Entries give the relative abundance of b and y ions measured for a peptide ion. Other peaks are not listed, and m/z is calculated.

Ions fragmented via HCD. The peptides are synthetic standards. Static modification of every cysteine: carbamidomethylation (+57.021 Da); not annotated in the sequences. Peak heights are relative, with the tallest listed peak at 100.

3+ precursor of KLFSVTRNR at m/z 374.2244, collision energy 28
175.119 / 6% y1
242.186 / 1% b2
366.709 / 7% y6²⁺
440.243 / 68% y7²⁺
496.785 / 100% y8²⁺
732.411 / 2% y6

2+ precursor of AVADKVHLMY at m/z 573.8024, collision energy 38
171.113 / 100% b2
182.081 / 27% y1
242.150 / 8% b3
313.122 / 27% y2
357.177 / 6% b4
361.203 / 34% b7²⁺
395.718 / 2% y6²⁺
417.745 / 8% b8²⁺
426.206 / 2% y3
453.231 / 3% y7²⁺
485.272 / 4% b5
488.750 / 5% y8²⁺
538.284 / 2% y9²⁺
563.265 / 31% y4
584.340 / 14% b6
662.333 / 4% y5
721.399 / 35% b7
790.428 / 6% y6
834.483 / 7% b8
905.455 / 6% y7
976.492 / 17% y8

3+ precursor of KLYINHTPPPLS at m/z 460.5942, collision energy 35
106.050 / 89% y1
110.071 / 24% immonium H
219.134 / 8% y2
242.186 / 5% b2
316.187 / 3% y3
385.221 / 11% b6²⁺
405.250 / 29% b3
413.239 / 8% y4
435.745 / 76% b7²⁺
484.272 / 92% b8²⁺
510.292 / 11% y5
532.798 / 100% b9²⁺
581.324 / 8% b10²⁺
632.377 / 3% b5
769.436 / 5% b6
870.483 / 13% b7

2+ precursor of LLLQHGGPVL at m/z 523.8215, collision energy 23
132.102 / 32% y1
227.175 / 61% b2
231.170 / 2% y2
328.223 / 13% y3
340.259 / 7% b3
360.214 / 4% b7²⁺
385.245 / 1% y4
408.740 / 40% b8²⁺
410.737 / 19% y8²⁺
442.266 / 3% y5
458.274 / 86% b9²⁺
467.279 / 9% y9²⁺
468.318 / 3% b4
579.325 / 12% y6
605.377 / 6% b5
662.398 / 4% b6
707.383 / 17% y7
719.420 / 30% b7
816.473 / 2% b8
820.468 / 100% y8
915.541 / 44% b9
933.552 / 15% y9

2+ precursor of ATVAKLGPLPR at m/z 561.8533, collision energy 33
173.092 / 18% b2
175.119 / 7% y1
272.160 / 16% b3
343.198 / 19% b4
385.256 / 1% y3
390.758 / 16% y7²⁺
426.271 / 15% b9²⁺
471.293 / 5% b5
475.811 / 14% y9²⁺
482.309 / 24% y4
526.335 / 11% y10²⁺
539.330 / 100% y5
584.377 / 18% b6
641.398 / 6% b7
652.414 / 99% y6
780.509 / 44% y7
851.546 / 53% y8
950.615 / 15% y9

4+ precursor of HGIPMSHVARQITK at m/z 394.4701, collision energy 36
147.113 / 39% y1
195.088 / 56% b2
248.160 / 13% y2
308.172 / 100% b3
318.194 / 2% y8³⁺
358.724 / 1% y6²⁺
361.245 / 1% y3
362.859 / 3% b10³⁺
380.682 / 4% b7²⁺
405.224 / 16% b4
405.545 / 4% b11³⁺
408.259 / 5% y7²⁺
476.788 / 10% y8²⁺
520.304 / 5% y9²⁺
536.265 / 7% b5
543.785 / 3% b10²⁺
585.824 / 5% y10²⁺
623.297 / 7% b6
645.404 / 3% y5
716.441 / 22% y6
815.510 / 23% y7
1039.601 / 3% y9

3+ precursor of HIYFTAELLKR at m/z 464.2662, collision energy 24
175.119 / 15% y1
208.653 / 4% y3²⁺
251.150 / 49% b2
265.195 / 31% y4²⁺
303.214 / 22% y2
329.716 / 18% y5²⁺
331.668 / 5% b5²⁺
365.235 / 19% y6²⁺
367.187 / 2% b6²⁺
414.214 / 14% b3
415.758 / 15% y7²⁺
416.298 / 54% y3
431.708 / 6% b7²⁺
488.250 / 1% b8²⁺
489.293 / 17% y8²⁺
529.382 / 50% y4
561.282 / 23% b4
570.824 / 100% y9²⁺
627.366 / 34% y10²⁺
658.425 / 37% y5
662.330 / 16% b5
729.462 / 19% y6
733.367 / 19% b6
830.509 / 14% y7
862.409 / 21% b7
975.493 / 4% b8
977.578 / 5% y8

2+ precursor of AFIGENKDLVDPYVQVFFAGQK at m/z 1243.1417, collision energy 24
219.113 / 3% b2
275.171 / 2% y2
332.197 / 12% b3
389.218 / 2% b4
403.230 / 11% y4
518.261 / 2% b5
550.298 / 12% y5
632.304 / 3% b6
697.367 / 16% y6
760.399 / 7% b7
781.398 / 2% b14²⁺
796.435 / 6% y7
845.428 / 1% b15²⁺
875.426 / 11% b8
894.962 / 2% b16²⁺
924.494 / 13% y8
927.493 / 3% y16²⁺
968.496 / 2% b17²⁺
984.515 / 10% y17²⁺
988.510 / 14% b9
1023.562 / 5% y9
1077.547 / 11% y19²⁺
1087.578 / 35% b10
1134.089 / 6% y20²⁺
1170.089 / 2% b21²⁺
1186.625 / 2% y10
1202.605 / 95% b11
1283.678 / 100% y11
1398.705 / 33% y12
1462.721 / 2% b13
1497.774 / 10% y13
1561.790 / 7% b14
1610.858 / 6% y14
1689.848 / 2% b15
1725.885 / 8% y15
1788.917 / 3% b16
1853.980 / 2% y16
1935.985 / 2% b17

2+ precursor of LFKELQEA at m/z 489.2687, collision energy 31
219.098 / 15% y2
261.160 / 26% b2
347.156 / 14% y3
389.255 / 6% b3
460.240 / 6% y4
518.297 / 44% b4
631.381 / 26% b5
717.378 / 100% y6
759.440 / 23% b6
864.446 / 55% y7

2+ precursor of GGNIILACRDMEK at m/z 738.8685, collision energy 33
115.050 / 6% b2
147.113 / 17% y1
229.093 / 61% b3
276.155 / 9% y2
342.177 / 52% b4
407.196 / 5% y3
455.261 / 12% b5
511.742 / 6% y8²⁺
522.223 / 2% y4
568.284 / 12% y9²⁺
678.324 / 6% y5
681.847 / 3% y11²⁺
838.355 / 18% y6
909.392 / 58% y7
1022.476 / 100% y8
1070.541 / 13% b10
1135.560 / 64% y9
1201.582 / 3% b11
1248.644 / 2% y10
1330.624 / 12% b12

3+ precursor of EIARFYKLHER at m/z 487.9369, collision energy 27
175.119 / 33% y1
221.114 / 17% y3²⁺
277.656 / 33% y4²⁺
441.220 / 83% y3
511.295 / 17% b8²⁺
554.305 / 67% y4
610.338 / 100% y9²⁺
780.404 / 50% b6
908.499 / 17% b7

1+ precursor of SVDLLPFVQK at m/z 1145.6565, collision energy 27
275.171 / 3% y2
302.135 / 5% b3
374.240 / 4% y3
415.219 / 13% b4
528.303 / 10% b5
618.361 / 100% y5
625.356 / 2% b6
731.445 / 5% y6
772.424 / 4% b7
844.529 / 12% y7
871.492 / 11% b8
959.556 / 4% y8
999.551 / 3% b9

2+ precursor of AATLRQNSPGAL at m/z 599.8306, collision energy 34
132.102 / 22% y1
143.081 / 16% b2
203.139 / 20% y2
244.129 / 16% b3
260.160 / 6% y3
357.213 / 77% y4
378.212 / 3% b7²⁺
421.728 / 12% y8²⁺
444.245 / 8% y5
470.254 / 3% b9²⁺
498.765 / 13% b10²⁺
513.314 / 11% b5
534.283 / 5% b11²⁺
641.373 / 7% b6
755.416 / 23% b7
842.448 / 100% y8
955.532 / 7% y9
996.522 / 30% b10
1056.580 / 11% y10
1067.559 / 18% b11
1127.617 / 1% y11